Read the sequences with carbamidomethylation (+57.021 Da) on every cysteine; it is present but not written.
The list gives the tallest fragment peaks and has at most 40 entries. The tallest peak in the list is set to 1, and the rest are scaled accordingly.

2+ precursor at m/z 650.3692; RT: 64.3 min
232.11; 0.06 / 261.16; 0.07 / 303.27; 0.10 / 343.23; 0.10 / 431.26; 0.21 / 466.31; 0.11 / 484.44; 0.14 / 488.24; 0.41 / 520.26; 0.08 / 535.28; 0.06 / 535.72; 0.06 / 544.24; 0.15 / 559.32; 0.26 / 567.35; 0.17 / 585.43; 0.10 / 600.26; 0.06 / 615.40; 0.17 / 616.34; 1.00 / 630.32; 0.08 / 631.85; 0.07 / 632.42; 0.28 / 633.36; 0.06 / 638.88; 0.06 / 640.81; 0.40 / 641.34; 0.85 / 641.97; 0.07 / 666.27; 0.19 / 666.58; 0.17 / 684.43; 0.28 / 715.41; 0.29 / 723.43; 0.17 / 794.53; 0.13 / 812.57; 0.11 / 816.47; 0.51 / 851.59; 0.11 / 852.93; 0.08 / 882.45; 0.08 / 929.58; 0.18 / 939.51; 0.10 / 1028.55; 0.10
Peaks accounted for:
- y2, 232.11
- y3, 303.27
- y5, 431.26
- y6, 488.24
- y7, 559.32
- y8, 616.34
- y9, 715.41
- y10, 816.47
- y11, 929.58
- b5, 484.44
- b6, 585.43
- b7, 684.43
- b9, 812.57
- b5-H2O, 466.31
- b6-H2O, 567.35
- b8-H2O, 723.43
- b9-H2O, 794.53
- b10-H2O, 851.59
- a4, 343.23
- prec-H2O(2+), 641.34
Ranking:
1) VGTLLTVGAGGAAGR | 99%
Chemical formula: C55H98N18O18 | Calculated mass: 1298.7306 Da | Error: -5.2 ppm | Share of listed intensity explained: 69% | Cleavages seen: 9 of 14 | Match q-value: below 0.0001 | Stretches of unproven order: V1-L4, G11-A12, G14-R15

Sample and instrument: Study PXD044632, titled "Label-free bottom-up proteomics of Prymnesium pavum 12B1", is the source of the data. Species: Prymnesium parvum. Conditions of this sample: strain: 12B1; material: lyophilized cell pellet; extract: tryptic peptides (urea/SDS lysate). Proteins were proteolysed with trypsin. MS2 spectra: CID, acquired on Orbitrap Fusion. Expect fragment mass errors of up to 0.5 m/z.